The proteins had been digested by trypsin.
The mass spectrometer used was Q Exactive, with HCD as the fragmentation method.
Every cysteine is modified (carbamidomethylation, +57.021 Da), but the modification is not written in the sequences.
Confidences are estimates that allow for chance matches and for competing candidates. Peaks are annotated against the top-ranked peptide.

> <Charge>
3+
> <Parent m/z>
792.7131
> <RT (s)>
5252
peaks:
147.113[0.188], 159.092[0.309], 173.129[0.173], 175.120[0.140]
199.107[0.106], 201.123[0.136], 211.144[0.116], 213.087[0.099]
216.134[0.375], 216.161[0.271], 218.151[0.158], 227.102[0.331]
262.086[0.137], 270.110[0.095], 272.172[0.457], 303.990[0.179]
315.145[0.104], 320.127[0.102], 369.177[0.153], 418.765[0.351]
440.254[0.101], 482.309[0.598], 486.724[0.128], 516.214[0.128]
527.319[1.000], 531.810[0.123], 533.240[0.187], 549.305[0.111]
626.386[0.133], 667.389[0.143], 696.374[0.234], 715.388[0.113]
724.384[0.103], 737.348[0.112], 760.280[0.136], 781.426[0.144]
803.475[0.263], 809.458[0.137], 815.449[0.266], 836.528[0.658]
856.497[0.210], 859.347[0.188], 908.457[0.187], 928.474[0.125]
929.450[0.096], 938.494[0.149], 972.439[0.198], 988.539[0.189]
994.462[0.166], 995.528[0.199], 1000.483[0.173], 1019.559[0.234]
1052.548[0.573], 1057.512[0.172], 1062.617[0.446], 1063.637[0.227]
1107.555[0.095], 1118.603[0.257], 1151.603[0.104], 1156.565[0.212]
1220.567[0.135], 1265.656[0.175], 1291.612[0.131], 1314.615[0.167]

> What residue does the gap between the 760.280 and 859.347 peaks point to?
Taking the difference yields 99.067, in agreement with valine (V), residue mass 99.068.

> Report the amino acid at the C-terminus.
Arginine, written R.

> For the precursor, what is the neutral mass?
M = (m/z − 1.00728) × 3 = 2375.117 Da.

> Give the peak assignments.
175.120 = y1 +R; 272.172 = y2 +P; 482.309 = y4 +PL; 667.389 = y6 +GQ; 781.426 = y7 +N; 928.474 = y8 +M(ox); 1057.512 = y9 +E; 1220.567 = y10 +Y; 1291.612 = y11 +A; 760.280 = b7; 859.347 = b8 +V; 972.439 = b9 +L; 1156.565 = b11 +LA; 270.110 = b3-CH4SO

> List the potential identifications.
AM(ox)DPEAEVLLAYEM(ox)NGQPLPR
Match probability: 99%

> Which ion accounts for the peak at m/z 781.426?
At m/z 781.426: y7, corresponding to the last 7 residues (NGQPLPR), charge 1+.

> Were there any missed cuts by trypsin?
It has none.